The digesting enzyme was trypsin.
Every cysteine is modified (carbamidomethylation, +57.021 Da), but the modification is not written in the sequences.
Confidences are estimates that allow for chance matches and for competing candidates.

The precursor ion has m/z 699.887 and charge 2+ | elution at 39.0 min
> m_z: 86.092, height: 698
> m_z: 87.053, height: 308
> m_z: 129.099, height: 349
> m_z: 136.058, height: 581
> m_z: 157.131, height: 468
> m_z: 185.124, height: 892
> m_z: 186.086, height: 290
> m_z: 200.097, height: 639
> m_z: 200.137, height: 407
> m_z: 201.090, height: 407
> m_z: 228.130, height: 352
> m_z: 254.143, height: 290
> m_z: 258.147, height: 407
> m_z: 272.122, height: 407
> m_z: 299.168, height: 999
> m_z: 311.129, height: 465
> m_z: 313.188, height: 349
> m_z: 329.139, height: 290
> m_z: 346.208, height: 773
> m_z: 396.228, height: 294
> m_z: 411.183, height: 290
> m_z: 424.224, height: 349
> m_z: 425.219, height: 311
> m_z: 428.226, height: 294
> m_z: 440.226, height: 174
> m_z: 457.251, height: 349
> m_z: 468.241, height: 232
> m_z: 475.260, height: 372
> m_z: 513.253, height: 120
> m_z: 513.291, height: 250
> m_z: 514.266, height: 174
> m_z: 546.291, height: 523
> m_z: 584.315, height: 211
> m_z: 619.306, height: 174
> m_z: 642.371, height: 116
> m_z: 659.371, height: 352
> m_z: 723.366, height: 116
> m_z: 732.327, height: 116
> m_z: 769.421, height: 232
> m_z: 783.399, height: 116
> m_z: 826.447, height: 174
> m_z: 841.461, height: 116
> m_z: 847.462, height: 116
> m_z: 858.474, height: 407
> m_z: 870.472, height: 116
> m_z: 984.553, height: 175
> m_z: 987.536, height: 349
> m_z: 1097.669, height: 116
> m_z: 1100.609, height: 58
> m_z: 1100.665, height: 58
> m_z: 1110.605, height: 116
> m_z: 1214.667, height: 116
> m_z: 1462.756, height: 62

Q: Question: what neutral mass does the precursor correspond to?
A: With 1.00728 as the proton mass, (m/z − 1.00728) × 2 = 1397.759 Da.

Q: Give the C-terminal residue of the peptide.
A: K (lysine).

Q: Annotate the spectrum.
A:
b3	299.17
b2	185.12
y3	346.21
y5	546.29
a2	157.13
y8	858.47
int(EA)	201.09
y2-NH3	258.15
int(AEA)	272.12
y4	475.26
y6	659.37
y4-H2O	457.25
int(AQL)	313.19
y9	987.54
imm. N	87.05
int(AN)	186.09
y7-H2O	769.42
y6-NH3	642.37
b7-NH3	723.37
y8-NH3	841.46
y11	1214.67
y10	1100.61

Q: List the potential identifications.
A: IANLEAQLAEAQK, 0.99

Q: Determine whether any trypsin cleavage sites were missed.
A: None were missed.

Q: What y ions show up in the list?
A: y3, y4, y5, y6, y8, y9, y10 and y11.